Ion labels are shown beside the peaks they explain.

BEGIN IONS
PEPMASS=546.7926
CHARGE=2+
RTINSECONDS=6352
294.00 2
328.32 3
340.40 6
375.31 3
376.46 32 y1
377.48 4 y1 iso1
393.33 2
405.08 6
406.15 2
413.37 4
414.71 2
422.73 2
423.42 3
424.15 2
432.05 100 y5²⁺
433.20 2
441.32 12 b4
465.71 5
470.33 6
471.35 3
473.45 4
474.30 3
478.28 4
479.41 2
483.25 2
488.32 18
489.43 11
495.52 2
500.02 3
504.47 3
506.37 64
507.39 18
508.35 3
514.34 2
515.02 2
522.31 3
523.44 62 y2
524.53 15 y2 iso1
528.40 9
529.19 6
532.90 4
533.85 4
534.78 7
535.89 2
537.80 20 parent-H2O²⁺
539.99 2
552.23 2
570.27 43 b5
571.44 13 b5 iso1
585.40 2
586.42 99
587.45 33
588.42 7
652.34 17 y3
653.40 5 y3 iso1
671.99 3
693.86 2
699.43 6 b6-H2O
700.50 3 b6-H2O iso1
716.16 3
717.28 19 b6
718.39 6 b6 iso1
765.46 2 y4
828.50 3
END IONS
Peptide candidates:
  DDPLEFK[TMT6plex]	secure, 99%
Mods: a TMT 6/10/11-plex tag on K7
Calculated mass: 1091.5702 Da
Explained intensity: 49%
Bonds covered: 5 of 6
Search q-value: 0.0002
Organism: Mus musculus
Observed mass: 1091.571 Da

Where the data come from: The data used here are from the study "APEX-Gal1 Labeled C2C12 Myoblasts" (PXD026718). The sample under study is from Mus musculus. Conditions of this sample: strain: C2C12; material: myoblast cells; treatment: APEX-galectin-1 proximity labeling; extract: streptavidin enrichment of biotinylated proteins. enzyme=trypsin. The measurements used Orbitrap Fusion as the mass spectrometer and CID for fragmentation. Expect fragment mass errors of up to 0.5 m/z.